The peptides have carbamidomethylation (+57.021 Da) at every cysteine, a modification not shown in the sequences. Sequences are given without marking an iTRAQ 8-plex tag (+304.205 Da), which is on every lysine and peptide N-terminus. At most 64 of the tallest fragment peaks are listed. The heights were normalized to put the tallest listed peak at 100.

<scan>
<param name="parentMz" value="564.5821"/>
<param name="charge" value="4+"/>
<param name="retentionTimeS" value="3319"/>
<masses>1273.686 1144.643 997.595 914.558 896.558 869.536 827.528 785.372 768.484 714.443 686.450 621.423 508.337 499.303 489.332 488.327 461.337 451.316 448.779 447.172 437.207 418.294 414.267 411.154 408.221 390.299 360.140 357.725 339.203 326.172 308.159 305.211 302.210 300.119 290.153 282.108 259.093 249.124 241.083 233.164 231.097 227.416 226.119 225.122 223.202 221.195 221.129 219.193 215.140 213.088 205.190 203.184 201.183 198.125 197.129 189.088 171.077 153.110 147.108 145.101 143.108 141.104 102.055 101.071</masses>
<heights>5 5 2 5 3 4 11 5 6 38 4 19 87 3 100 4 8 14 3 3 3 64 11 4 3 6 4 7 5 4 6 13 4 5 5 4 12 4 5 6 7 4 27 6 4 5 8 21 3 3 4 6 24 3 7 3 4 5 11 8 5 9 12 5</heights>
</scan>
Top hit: LAPQLSTEELTFLGK
Match confidence: 99%
PTMs: only the fixed ones | Elemental formula: C89[13C]14H171N23[15N]2O30 | Theoretical neutral mass: 2254.3034 Da | Matched intensity: 72% | Order not fixed by the main ion series: P3-Q4, T7-E8
Marked peaks:
* 101.071 = imm. Q
* 102.055 = imm. E
* 171.077 = int ST-H2O
* 189.088 = int ST
* 197.129 = int LT-H2O
* 213.088 = int TE-H2O
* 215.140 = int LT
* 221.129 = int TF-CO
* 226.119 = int PQ
* 231.097 = int TE
* 241.083 = int EE-H2O
* 249.124 = int TF
* 259.093 = int EE
* 305.211 = whole tag
* 339.203 = int PQL
* 360.140 = int TEE
* 390.299 = a1
* 418.294 = b1
* 447.172 = int STEE
* 451.316 = y1
* 461.337 = a2
* 489.332 = b2
* 508.337 = y2
* 621.423 = y3
* 686.450 = a4
* 714.443 = b4
* 768.484 = y4
* 827.528 = b5
* 869.536 = y5
* 914.558 = b6
* 997.595 = b7-H2O
* 1144.643 = b8
* 1273.686 = b9

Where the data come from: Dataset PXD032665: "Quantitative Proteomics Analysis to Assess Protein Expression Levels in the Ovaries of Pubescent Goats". This one is from Capra hircus. Experimental condition: strain: Anhui white goat; material: ovary; itraq mix: prepubertal and pubertal ovaries. The proteins had been digested by trypsin. MS/MS acquired on Q Exactive HF.